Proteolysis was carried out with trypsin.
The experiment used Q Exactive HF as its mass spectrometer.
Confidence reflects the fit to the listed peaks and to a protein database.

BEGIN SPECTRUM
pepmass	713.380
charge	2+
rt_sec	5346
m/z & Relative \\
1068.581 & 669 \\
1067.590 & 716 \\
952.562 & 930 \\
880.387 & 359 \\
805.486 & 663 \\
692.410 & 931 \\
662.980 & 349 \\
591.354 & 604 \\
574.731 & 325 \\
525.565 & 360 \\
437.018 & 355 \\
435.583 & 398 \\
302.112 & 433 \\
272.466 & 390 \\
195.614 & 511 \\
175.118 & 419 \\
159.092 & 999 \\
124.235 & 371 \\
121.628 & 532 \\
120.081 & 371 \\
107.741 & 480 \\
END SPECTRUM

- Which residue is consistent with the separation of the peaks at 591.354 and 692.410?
  Here the gap is 101.056, a match for threonine (T) with its residue mass of 101.048.

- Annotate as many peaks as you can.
  175.118 y(1) | 591.354 y(5) | 692.410 y(6) | 805.486 y(7) | 952.562 y(8) | 1067.590 y(9) | 302.112 internal-WD | 120.081 F immonium | 159.092 W immonium

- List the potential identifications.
  ATWDFLTFVLGR
Est. probability: 0.99